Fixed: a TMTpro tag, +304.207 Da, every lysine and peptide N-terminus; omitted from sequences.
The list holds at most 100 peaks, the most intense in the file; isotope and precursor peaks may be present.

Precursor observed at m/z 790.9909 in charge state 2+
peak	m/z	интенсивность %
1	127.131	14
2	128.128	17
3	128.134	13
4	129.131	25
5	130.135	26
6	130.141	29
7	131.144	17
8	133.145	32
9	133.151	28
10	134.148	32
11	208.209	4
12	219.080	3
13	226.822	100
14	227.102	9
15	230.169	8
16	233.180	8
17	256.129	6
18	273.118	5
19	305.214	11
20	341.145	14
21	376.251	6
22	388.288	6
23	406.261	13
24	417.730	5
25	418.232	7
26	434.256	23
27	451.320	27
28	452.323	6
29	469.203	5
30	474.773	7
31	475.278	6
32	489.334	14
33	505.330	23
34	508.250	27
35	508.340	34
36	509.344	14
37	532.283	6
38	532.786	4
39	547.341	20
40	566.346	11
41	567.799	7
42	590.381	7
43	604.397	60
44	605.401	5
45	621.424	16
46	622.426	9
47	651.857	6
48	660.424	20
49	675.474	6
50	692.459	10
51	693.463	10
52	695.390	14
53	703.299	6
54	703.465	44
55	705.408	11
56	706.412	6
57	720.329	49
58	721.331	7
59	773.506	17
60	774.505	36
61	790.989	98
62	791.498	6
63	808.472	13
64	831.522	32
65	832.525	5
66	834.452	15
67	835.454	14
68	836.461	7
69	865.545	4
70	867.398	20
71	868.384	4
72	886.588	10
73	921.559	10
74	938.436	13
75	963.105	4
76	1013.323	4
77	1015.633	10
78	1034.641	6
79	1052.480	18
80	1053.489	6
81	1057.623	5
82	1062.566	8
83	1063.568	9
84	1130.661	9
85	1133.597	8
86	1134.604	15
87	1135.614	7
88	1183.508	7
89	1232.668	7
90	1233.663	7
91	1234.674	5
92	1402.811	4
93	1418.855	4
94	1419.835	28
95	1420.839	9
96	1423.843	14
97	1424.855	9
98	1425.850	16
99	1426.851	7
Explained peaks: 451.32 y1; 566.35 y2; 695.39 y3; 808.47 y4; 921.56 y5; 1034.64 y6; 434.26 b1; 547.34 b2; 660.42 b3; 773.51 b4; 886.59 b5; 1015.63 b6; 1130.66 b7; 406.26 a1; 790.99 p++; 305.21 intact tag; 127.13 reporter; 128.13 reporter; 128.13 reporter; 129.13 reporter; 130.14 reporter; 130.14 reporter; 131.14 reporter; 133.15 reporter; 133.15 reporter; 134.15 reporter; 452.32 y1 13C; 791.50 p++ 13C
Candidates: {"EILLLEDK": "firm"}
Error: -0.6 ppm | Intensity explained: 37% | Taxon: Bdellovibrio bacteriovorus | Measured neutral mass: 1579.967 Da | Order taken from the database: none
Looks chimeric with: AITDELDAVGNTTAAIGK [z=3] - 489.33 b2; 508.34 y2; 590.38 b3; 621.42 y3; 692.46 y4; 705.41 b4; 834.45 b5; 1062.57 b7; 1133.60 b8; 1232.67 b9

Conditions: Species: Bdellovibrio bacteriovorus HD100. Sample details: strain: HD100 and K-12 MG1655; material: cell pellet; genotype: wild type; medium: Ca/HEPES buffer. Digestion: trypsin. Instrument used: Orbitrap Fusion Lumos.